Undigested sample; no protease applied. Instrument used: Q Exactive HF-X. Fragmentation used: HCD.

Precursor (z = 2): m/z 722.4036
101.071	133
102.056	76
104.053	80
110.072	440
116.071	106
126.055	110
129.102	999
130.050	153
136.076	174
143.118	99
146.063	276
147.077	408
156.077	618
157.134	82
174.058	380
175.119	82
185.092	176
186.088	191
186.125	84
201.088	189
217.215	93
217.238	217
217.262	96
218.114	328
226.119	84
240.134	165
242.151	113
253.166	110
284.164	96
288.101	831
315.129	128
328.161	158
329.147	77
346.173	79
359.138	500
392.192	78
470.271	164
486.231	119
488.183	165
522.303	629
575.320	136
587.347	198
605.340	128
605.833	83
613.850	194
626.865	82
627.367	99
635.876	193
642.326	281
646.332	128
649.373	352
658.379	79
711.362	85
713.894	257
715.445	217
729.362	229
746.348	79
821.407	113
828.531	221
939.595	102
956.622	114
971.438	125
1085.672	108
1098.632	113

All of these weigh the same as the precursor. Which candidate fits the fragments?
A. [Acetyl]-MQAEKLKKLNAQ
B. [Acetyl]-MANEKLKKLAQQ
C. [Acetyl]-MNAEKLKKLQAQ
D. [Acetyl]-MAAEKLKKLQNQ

Option C. Matched ions (b and y): 6 for A, 14 for B, 17 for C and 4 for D.

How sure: secure, 99%
Marked peaks:
- Q immonium, 101.071
- E immonium, 102.056
- M immonium, 104.053
- y1-NH3, 130.050
- a1, 146.063
- y1, 147.077
- b1, 174.058
- NA internal, 186.088
- y2-NH3, 201.088
- y2, 218.114
- LQ internal, 242.151
- b2, 288.101
- NAE internal, 315.129
- y3-H2O, 328.161
- y3-NH3, 329.147
- y3, 346.173
- b3, 359.138
- b4, 488.183
- y5, 587.347
- b10-NH3++, 605.340
- b10++, 613.850
- y11-H2O++, 626.865
- y11-NH3++, 627.367
- y11++, 635.876
- b11++, 649.373
- precursor-NH3++, 713.894
- y6, 715.445
- b6, 729.362
- y7, 828.531
- y8-NH3, 939.595
- y8, 956.622
- y9, 1085.672
- b9, 1098.632